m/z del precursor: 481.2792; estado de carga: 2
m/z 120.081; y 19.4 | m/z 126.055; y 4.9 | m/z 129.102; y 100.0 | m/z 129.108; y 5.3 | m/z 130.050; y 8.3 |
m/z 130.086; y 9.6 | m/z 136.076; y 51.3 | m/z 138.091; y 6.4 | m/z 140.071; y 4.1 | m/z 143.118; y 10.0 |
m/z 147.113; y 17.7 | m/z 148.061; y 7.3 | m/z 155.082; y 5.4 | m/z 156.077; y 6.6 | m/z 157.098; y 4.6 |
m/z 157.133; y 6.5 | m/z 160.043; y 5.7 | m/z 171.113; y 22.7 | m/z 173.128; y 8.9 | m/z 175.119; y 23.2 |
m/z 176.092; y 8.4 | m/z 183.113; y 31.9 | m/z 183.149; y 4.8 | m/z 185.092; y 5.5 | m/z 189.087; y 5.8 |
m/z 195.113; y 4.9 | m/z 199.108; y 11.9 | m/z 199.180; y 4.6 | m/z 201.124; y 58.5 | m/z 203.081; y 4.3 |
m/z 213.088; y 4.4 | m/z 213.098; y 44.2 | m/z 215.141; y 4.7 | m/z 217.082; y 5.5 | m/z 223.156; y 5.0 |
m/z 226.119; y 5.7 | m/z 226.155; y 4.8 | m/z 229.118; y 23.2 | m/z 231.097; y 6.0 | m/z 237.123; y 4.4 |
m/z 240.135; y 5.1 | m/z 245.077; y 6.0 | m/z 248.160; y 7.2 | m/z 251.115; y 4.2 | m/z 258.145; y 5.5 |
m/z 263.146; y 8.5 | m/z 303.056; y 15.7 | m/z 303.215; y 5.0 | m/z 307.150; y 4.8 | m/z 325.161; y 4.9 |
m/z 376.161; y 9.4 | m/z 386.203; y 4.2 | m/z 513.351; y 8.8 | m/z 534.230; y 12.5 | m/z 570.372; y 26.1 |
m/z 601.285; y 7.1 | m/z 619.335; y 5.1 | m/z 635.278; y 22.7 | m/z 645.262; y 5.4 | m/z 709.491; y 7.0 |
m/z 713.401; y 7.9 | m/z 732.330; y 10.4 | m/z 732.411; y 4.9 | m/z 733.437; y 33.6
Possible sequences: {"EVYGPIKR": "98%"}
Matched intensity: 28%
Backbone bonds with an ion: 5 of 7
Protein: U1 small nuclear ribonucleoprotein 70 kDa (SNRNP70, P08621)
Position in protein: 124-131
Taxon: Homo sapiens
Residues whose order the peaks leave open: E1-V2, P5-I6
Fragment matches: [(136.076, "imm. Y"), (175.119, "y1"), (201.124, "a2"), (229.118, "b2"), (303.215, "y2"), (513.351, "y4"), (570.372, "y5"), (733.437, "y6")]

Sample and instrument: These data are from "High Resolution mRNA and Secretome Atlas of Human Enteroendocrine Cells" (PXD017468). The material is from Homo sapiens. The sample: material: organoid conditioned medium; treatment: forskolin; dose: 10 µM; time: 24 h secretion after 5 days differentiation; extract: 10 kDa filtrate, endogenous peptides. Peptides were produced with trypsin as the protease. Run on Q Exactive HF, fragmented with HCD.